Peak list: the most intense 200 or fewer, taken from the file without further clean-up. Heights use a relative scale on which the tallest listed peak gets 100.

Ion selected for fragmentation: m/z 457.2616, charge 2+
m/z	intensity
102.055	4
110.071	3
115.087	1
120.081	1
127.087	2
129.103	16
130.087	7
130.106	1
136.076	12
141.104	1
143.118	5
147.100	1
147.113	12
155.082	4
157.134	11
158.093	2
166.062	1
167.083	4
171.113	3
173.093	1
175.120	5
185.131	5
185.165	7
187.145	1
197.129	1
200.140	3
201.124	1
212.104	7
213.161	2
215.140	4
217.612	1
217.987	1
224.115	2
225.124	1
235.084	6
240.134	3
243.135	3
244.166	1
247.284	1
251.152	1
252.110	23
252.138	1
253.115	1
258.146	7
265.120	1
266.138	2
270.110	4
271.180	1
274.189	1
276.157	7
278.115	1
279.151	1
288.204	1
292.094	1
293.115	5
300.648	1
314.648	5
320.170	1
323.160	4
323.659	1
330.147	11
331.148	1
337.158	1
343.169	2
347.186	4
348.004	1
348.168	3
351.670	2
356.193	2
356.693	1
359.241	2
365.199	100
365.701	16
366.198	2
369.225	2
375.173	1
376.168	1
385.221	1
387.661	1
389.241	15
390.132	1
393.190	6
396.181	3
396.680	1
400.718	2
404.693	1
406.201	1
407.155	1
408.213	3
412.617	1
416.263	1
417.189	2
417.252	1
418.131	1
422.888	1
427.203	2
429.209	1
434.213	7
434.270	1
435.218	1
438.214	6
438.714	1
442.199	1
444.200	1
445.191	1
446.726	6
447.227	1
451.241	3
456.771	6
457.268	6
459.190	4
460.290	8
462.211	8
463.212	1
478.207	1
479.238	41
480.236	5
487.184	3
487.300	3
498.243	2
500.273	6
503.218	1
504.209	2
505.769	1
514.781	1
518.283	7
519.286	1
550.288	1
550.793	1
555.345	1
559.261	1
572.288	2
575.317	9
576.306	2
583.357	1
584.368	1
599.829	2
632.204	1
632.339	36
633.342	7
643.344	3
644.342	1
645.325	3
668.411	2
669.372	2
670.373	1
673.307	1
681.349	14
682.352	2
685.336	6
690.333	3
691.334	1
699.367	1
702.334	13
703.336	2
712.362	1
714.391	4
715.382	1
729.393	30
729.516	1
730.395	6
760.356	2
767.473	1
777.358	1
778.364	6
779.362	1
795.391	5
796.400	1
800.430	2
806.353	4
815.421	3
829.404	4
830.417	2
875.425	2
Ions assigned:
- 175.120: y_1 +R
- 288.204: y_2 +L
- 359.241: y_3 +A
- 460.290: y_4 +T
- 575.317: y_5 +D
- 632.339: y_6 +G
- 729.393: y_7 +P
- 365.199: y_7^2+
- 800.430: y_8 +A
- 400.718: y_8^2+
- 185.131: b_2 +LA
- 158.093: y_1-17
- 271.180: y_2-17
- 712.362: y_7-17
- 356.193: y_7-18^2+
- 157.134: a_2
- 270.110: int(PGD)
- 356.693: y_7-18^2+ isotope
- 365.701: y_7^2+ isotope
- 633.342: y_6 isotope
- 730.395: y_7 isotope
Sequences that fit:
1. LAPGDTALR [99%]
Modified residues: none
Molecular formula: C39H68N12O13
Theoretical neutral mass: 912.5029 Da
Precursor error: +6.3 ppm
Explained intensity: 34%
Bond coverage: 8 of 8
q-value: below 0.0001
Species: Nitratidesulfovibrio vulgaris
Residues the ladder does not order: none
Another precursor seems to contribute: NHLNPNYELEK (3+, m/z 457.56): y_1 147.113, b_2 252.110, y_2 276.157, y_3 389.241, b_4 479.238, y_4 518.283, y_5 681.349, b_6 690.333, y_6 795.391

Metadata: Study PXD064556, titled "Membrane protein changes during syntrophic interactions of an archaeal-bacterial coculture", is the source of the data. Species in the dataset: Nitratidesulfovibrio vulgaris str. Hildenborough and Methanococcus maripaludis S2. Experimental condition: material: whole cells; medium: CCMA medium, anaerobic, 37 °C; time: stationary phase. For digestion, trypsin was used. Spectra were recorded on Orbitrap Exploris 480 using HCD fragmentation.